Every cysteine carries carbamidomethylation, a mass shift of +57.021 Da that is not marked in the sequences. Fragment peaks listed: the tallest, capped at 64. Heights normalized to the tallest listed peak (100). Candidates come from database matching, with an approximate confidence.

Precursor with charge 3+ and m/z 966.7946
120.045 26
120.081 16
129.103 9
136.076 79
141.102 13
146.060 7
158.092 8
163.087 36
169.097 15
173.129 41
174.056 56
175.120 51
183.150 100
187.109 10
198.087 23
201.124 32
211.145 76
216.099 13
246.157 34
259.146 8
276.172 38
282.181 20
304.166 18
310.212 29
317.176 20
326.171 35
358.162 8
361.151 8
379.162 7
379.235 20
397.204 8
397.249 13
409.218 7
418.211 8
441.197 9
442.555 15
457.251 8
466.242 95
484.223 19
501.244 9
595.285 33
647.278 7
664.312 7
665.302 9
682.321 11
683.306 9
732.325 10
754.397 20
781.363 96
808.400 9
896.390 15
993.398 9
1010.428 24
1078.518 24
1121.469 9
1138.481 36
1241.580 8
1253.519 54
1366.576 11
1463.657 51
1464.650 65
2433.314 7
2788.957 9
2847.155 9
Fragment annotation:
  136.076 Y immonium
  158.092 y1-NH3
  163.087 a1
  169.097 internal-VS-H2O
  173.129 internal-SI-CO
  175.120 y1
  183.150 internal-PI-CO
  187.109 internal-VS
  198.087 internal-NT-H2O
  201.124 internal-SI
  211.145 internal-PI
  216.099 internal-NT
  246.157 y2
  276.172 a2
  304.166 b2
  310.212 internal-PIV
  326.171 internal-DPL
  358.162 internal-IED
  361.151 internal-NTY-H2O
  379.162 internal-NTY
  409.218 y3
  418.211 b3
  441.197 internal-DPLD
  466.242 y4
  501.244 b4-H2O
  595.285 y5
  664.312 b5-H2O
  682.321 b5
  732.325 y12++
  781.363 y6
  896.390 y7
  993.398 y8-NH3
  1010.428 y8
  1121.469 y9-NH3
  1138.481 y9
  1253.519 y10
  1463.657 y12
  1464.650 y12 M+1
Putative IDs:
1. W(+3.99)INTYPIVSIEDPLDQNDWEGYAR, probability 90%
Calculated mass: 2897.3508 Da
Intensity explained: 76%
Cleavages seen: 14 of 23
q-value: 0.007
Observed mass: 2897.362 Da
Order not shown by the fragments: W1-I2, T4-Y5, P6-D12, P13-L14

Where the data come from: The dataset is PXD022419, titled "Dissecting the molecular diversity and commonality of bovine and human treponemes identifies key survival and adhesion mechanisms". Recorded for this sample: organism: Treponema sp. T19; material: cell pellet. Proteins were cut into peptides with trypsin. Spectra were acquired on Q Exactive.